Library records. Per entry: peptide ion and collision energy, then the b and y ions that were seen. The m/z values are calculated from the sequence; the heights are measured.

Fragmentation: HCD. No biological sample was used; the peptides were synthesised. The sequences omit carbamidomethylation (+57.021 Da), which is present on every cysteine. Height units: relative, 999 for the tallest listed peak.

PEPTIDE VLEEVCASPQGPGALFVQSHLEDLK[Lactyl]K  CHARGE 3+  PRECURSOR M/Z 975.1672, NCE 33
147.113, 324 (y1)
213.160, 750 (b2)
342.202, 420 (b3)
347.229, 404 (y2)
460.313, 295 (y3)
471.245, 806 (b4)
570.313, 134 (b5)
575.340, 227 (y4)
704.383, 171 (y5)
817.467, 210 (y6)
877.478, 210 (y15(2+))
905.989, 339 (y16(2+))
1018.544, 999 (y18(2+))
1041.557, 345 (y8)
1054.017, 199 (b20(2+))
1062.060, 250 (y19(2+))
1097.579, 169 (y20(2+))
1169.616, 304 (y9)
1268.684, 233 (y10)
1324.620, 136 (b13)
1415.753, 476 (y11)
1528.837, 201 (y12)
1753.948, 250 (y15)
1810.970, 220 (y16)

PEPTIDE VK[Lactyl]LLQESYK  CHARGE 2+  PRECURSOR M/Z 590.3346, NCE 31
147.113, 346 (y1)
300.192, 817 (b2)
310.176, 135 (y2)
397.208, 198 (y3)
413.276, 192 (b3)
526.251, 139 (y4)
526.360, 42 (b4)
540.800, 101 (y8(2+))
654.309, 196 (y5)
654.419, 13 (b5)
767.393, 603 (y6)
880.477, 999 (y7)
1080.594, 144 (y8)

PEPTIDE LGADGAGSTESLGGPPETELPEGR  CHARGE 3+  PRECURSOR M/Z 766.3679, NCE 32
171.113, 139 (b2)
175.119, 297 (y1)
229.622, 5 (y4(2+))
232.140, 175 (y2)
242.150, 92 (b3)
357.177, 59 (b4)
401.209, 197 (y7(2+))
414.198, 57 (b5)
458.236, 535 (y4)
485.235, 48 (b6)
542.257, 65 (b7)
562.783, 999 (y10(2+))
571.320, 222 (y5)
591.293, 46 (y11(2+))
619.804, 14 (y12(2+))
676.346, 32 (y13(2+))
700.362, 81 (y6)
730.337, 67 (b9)
801.410, 158 (y7)
859.379, 84 (b10)
930.453, 224 (y8)
942.453, 26 (y19(2+))
946.411, 129 (b11)
1027.505, 502 (y9)
1059.495, 5 (b12)
1116.517, 6 (b13)
1124.558, 88 (y10)
1173.538, 85 (b14)
1238.601, 104 (y12)
1496.686, 11 (b17)

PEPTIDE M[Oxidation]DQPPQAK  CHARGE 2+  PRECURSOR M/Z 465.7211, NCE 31
147.113, 144 (y1)
218.150, 138 (y2)
222.134, 5 (y4(2+))
263.070, 193 (b2)
270.661, 36 (y5(2+))
334.690, 9 (y6(2+))
346.208, 35 (y3)
391.128, 235 (b3)
392.203, 6 (y7(2+))
443.261, 238 (y4)
488.181, 17 (b4)
540.314, 999 (y5)
585.234, 8 (b5)
668.373, 55 (y6)
713.292, 10 (b6)
783.400, 55 (y7)

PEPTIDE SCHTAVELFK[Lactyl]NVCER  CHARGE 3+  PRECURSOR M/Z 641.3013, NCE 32
152.584, 24 (y2(2+))
175.119, 999 (y1)
243.592, 9 (b4(2+))
304.162, 109 (y2)
449.708, 46 (b8(2+))
623.300, 14 (b10(2+))
677.304, 64 (y5)
718.864, 43 (y11(2+))
837.917, 54 (y13(2+))

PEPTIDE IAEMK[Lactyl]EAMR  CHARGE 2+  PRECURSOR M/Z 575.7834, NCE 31
175.119, 479 (y1)
185.128, 991 (b2)
306.159, 136 (y2)
314.171, 423 (b3)
353.681, 92 (y5(2+))
377.197, 375 (y3)
419.202, 184 (y6(2+))
483.723, 14 (y7(2+))
506.239, 509 (y4)
519.241, 52 (y8(2+))
645.328, 13 (b5)
706.355, 546 (y5)
774.370, 34 (b6)
837.396, 759 (y6)
966.438, 999 (y7)
1037.475, 674 (y8)

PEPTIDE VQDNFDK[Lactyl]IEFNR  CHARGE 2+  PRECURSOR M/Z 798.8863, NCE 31
175.119, 939 (y1)
228.134, 999 (b2)
289.162, 175 (y2)
343.161, 57 (b3)
436.230, 274 (y3)
497.254, 36 (y7(2+))
565.273, 502 (y4)
678.357, 108 (y5)
685.323, 99 (y10(2+))
878.473, 307 (y6)
993.500, 569 (y7)
1140.568, 85 (y8)
1254.611, 242 (y9)
1369.638, 569 (y10)

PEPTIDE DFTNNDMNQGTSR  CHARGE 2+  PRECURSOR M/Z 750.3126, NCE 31
175.119, 999 (y1)
262.151, 148 (y2)
263.103, 366 (b2)
363.199, 93 (y3)
364.150, 47 (b3)
548.279, 116 (y5)
592.236, 5 (b5)
619.265, 37 (y11(2+))
662.322, 196 (y6)
707.263, 24 (b6)
793.362, 316 (y7)
908.389, 123 (y8)
1022.432, 162 (y9)
1136.475, 176 (y10)
1237.523, 77 (y11)

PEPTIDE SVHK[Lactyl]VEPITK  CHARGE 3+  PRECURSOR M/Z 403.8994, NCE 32
147.113, 279 (y1)
162.587, 1 (b3(2+))
181.126, 2 (y3(2+))
187.108, 117 (b2)
229.652, 399 (y4(2+))
248.160, 826 (y2)
262.645, 95 (b4(2+))
324.167, 159 (b3)
361.245, 178 (y3)
376.701, 85 (b6(2+))
425.227, 65 (b7(2+))
443.766, 5 (y7(2+))
458.297, 999 (y4)
481.769, 8 (b8(2+))
512.295, 110 (y8(2+))
524.283, 442 (b4)
561.830, 23 (y9(2+))
587.340, 91 (y5)
623.351, 341 (b5)
686.408, 39 (y6)
752.394, 95 (b6)
849.446, 5 (b7)
886.524, 24 (y7)
962.531, 3 (b8)

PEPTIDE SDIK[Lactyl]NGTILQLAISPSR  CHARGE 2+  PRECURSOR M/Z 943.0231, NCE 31
175.119, 350 (y1)
203.066, 53 (b2)
262.151, 91 (y2)
316.150, 174 (b3)
359.204, 434 (y3)
436.253, 9 (y8(2+))
446.236, 999 (y4)
516.266, 293 (b4)
549.338, 29 (y10(2+))
559.320, 387 (y5)
628.372, 11 (y12(2+))
630.357, 512 (y6)
687.331, 61 (b6)
720.409, 21 (b13(2+))
743.441, 185 (y7)
788.378, 93 (b7)
812.451, 31 (b15(2+))
871.500, 317 (y8)
899.507, 13 (y16(2+))
901.463, 40 (b8)
984.584, 518 (y9)
1014.547, 21 (b9)
1097.668, 288 (y10)
1142.605, 166 (b10)
1198.715, 156 (y11)
1255.737, 329 (y12)
1369.780, 614 (y13)
1569.896, 76 (y14)

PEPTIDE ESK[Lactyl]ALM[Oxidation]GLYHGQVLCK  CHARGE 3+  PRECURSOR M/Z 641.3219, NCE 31
147.113, 999 (y1)
217.082, 126 (b2)
403.192, 168 (b7(2+))
417.198, 487 (b3)
420.228, 67 (y3)
519.296, 24 (y4)
609.795, 74 (b10(2+))
661.323, 156 (y11(2+))
704.376, 21 (y6)
753.384, 85 (y13(2+))
808.411, 48 (b14(2+))
918.460, 25 (b8)
1081.523, 85 (b9)
1321.639, 21 (y11)